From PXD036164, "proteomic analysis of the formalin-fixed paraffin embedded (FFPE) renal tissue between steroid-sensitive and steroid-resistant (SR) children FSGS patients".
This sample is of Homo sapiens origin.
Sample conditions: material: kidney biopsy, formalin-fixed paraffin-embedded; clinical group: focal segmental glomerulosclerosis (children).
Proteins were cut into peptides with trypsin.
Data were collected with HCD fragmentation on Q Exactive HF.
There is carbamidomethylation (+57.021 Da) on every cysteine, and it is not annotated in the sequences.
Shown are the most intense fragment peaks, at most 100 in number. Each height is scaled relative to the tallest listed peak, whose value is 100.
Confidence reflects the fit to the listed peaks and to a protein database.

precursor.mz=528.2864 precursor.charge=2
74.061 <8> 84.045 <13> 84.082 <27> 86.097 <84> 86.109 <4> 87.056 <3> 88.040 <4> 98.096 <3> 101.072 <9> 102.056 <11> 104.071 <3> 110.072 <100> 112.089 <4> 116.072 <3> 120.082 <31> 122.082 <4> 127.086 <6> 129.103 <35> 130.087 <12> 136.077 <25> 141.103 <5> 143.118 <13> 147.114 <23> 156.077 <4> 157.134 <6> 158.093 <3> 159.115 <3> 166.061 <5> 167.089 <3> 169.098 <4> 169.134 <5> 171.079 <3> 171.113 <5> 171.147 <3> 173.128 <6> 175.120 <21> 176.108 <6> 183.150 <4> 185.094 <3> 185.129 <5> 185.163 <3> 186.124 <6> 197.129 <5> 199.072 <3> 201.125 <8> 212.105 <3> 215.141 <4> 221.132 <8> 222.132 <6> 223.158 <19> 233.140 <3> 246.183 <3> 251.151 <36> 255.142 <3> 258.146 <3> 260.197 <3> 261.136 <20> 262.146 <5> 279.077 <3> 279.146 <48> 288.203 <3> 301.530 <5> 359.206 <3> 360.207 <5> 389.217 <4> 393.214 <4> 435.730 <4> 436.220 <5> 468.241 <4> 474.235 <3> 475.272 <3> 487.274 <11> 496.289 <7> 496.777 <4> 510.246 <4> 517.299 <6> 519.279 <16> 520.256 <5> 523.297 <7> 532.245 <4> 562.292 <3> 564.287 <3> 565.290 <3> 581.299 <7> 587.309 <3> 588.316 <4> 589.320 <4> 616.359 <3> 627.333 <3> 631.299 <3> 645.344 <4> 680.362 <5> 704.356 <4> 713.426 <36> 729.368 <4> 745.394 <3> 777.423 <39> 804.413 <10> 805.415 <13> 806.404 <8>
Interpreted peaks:
mz,ion
147.114,y_1 +K
246.183,y_2 +V
393.214,y_3 +M[Oxidation]
581.299,y_5 +ST
680.362,y_6 +V
777.423,y_7 +P
389.217,y_7^2
279.146,b_2 +[Formyl]-IH
475.272,b_4 +PV
562.292,b_5 +S
129.103,y_1-H2O
130.087,y_1-NH3
517.299,y_5-CH4SO
713.426,y_7-CH4SO
261.136,b_2-H2O
645.344,b_6-H2O
251.151,a_2
496.289,precursor-CH4SO^2
519.279,precursor-H2O^2
169.134,int PV-CO
197.129,int PV
532.245,int PVSTM[Oxidation]
74.061,imm. T
84.082,imm. K-NH3
86.097,imm. L/I
110.072,imm. H
Sequence: [Formyl]-IHPVSTM[Oxidation]VK [probable, 85%]
Calculated mass: 1054.5481 Da; Mass error: +9.6 ppm; Bond coverage: 7 of 8; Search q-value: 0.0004; Protein match: L-lactate dehydrogenase B chain (LDHB, P07195); Protein's organism: Homo sapiens; Measured neutral mass: 1054.558 Da; Order not shown by the fragments: I1-H2